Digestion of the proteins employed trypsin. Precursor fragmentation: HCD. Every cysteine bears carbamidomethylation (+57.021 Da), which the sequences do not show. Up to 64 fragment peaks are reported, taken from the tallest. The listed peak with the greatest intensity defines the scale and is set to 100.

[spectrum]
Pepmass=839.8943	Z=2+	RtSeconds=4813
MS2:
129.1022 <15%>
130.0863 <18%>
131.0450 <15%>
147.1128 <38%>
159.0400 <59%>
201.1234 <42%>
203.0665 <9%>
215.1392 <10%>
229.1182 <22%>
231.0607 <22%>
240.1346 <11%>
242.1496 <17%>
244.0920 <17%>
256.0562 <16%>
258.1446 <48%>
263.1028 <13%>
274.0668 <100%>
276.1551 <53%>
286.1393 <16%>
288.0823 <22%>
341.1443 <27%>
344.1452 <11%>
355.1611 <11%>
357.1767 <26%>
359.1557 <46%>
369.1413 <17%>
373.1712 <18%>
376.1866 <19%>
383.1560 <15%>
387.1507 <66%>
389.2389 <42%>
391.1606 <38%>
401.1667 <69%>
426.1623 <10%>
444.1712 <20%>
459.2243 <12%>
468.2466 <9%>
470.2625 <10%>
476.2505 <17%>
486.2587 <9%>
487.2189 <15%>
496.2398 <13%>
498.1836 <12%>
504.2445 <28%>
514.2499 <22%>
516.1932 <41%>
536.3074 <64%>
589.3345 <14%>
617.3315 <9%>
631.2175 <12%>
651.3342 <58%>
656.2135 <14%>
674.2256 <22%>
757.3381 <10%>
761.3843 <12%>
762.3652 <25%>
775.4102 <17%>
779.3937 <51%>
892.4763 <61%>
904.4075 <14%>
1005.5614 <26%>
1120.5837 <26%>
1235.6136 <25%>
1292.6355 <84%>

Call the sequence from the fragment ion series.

The precursor sits at m/z 839.8943 with charge 2+, so the neutral mass is 1677.774 Da.

y series, read from the C-terminus, beginning at water plus a proton (19.018):
y1 147.1128: +128.0950 = K
y2 276.1551: +129.0423 = E
y3 389.2389: +113.0838 = L/I
y4 536.3074: +147.0685 = F
y5 651.3342: +115.0268 = D
y6 779.3937: +128.0595 = Q
y7 892.4763: +113.0826 = L/I
y8 1005.5614: +113.0851 = L/I
y9 1120.5837: +115.0223 = D
y10 1235.6136: +115.0299 = D
y11 1292.6355: +57.0219 = G
The gap from the last y ion to the whole peptide (MH+) is 386.15, which corresponds to a gap of unknown composition

From the N-terminus, the b series, with one proton (1.007) as its origin:
b1 159.0400: +158.0327 = D with the terminal +43.01
b2 274.0668: +115.0268 = D
b3 387.1507: +113.0839 = L/I
b4 444.1712: +57.0205 = G
b6 674.2256: +230.0544 = maybe D + D

Record: peptide [Carbamyl]-DDLGDDLLQDFIEK, matched; mass 1677.773 Da, calculated. The ladders do not distinguish L from I.

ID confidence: very high, 99%
Fragment ions:
147.11,y1+ +K
276.16,y2+ +E
389.24,y3+ +I
536.31,y4+ +F
651.33,y5+ +D
779.39,y6+ +Q
892.48,y7+ +L
1005.56,y8+ +L
1120.58,y9+ +D
1235.61,y10+ +D
1292.64,y11+ +G
159.04,b1+ +[Carbamyl]-D
274.07,b2+ +D
387.15,b3+ +L
444.17,b4+ +G
674.23,b6+ +DD
129.10,y1-H2O+
130.09,y1-NH3+
258.14,y2-H2O+
761.38,y6-H2O+
762.37,y6-NH3+
256.06,b2-H2O+
369.14,b3-H2O+
426.16,b4-H2O+
656.21,b6-H2O+
131.05,a1+
359.16,a3+
201.12,int(DL-CO)
203.07,int(DD-CO)
229.12,int(DL)
231.06,int(DD)
242.15,int(LQ)
244.09,int(QD)
263.10,int(DF)
286.14,int(DLG)
288.08,int(GDD)
344.15,int(DDL)
357.18,int(LQD)
376.19,int(DFI)
391.16,int(QDF)
401.17,int(DLGD)
470.26,int(DLLQ)
504.24,int(LQDF)